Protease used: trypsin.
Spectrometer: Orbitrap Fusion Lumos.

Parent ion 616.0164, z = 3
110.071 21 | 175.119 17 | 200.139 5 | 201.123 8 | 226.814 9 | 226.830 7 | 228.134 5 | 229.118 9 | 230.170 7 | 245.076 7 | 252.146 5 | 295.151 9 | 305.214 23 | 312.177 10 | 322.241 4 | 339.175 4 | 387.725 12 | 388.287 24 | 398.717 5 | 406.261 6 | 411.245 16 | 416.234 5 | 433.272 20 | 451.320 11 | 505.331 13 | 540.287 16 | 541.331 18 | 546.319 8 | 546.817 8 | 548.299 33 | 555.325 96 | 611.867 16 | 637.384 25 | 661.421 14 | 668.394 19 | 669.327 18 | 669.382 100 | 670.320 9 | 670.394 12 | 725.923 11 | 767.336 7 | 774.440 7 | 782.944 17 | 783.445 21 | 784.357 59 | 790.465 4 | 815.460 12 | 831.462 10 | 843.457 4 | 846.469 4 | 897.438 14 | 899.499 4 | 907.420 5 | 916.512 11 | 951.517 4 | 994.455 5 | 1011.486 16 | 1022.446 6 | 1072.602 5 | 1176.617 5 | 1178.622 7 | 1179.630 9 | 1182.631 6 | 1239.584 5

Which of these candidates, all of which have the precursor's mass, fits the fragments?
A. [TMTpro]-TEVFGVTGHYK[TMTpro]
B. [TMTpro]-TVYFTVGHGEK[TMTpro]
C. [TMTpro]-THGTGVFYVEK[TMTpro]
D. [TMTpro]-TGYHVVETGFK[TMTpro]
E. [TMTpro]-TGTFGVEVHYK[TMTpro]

B
The b and y ions that match come to 2 for A, 12 for B, 2 for C, 2 for D and 2 for E.

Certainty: firm, 99%
Peak annotations:
637.384 → y3+
305.214 → intact tag
110.071 → Imm-H
668.394 → b3+
505.331 → b2+
387.725 → y4++
815.460 → b4+
916.512 → b5+
451.320 → y1+
831.462 → y5+
774.440 → y4+
406.261 → b1+
1072.602 → b7+
416.234 → y5++
Likely interfering peptide: [TMTpro]-QDEK[TMTpro]LDINIDEEVHR/4 at m/z 616.08, with y1+ 175.119, y2+ 312.177, y3+ 411.245, y4+ 540.287, b2+ 548.299, y5+ 669.327, y6+ 784.357, y7+ 897.438, y8+ 1011.486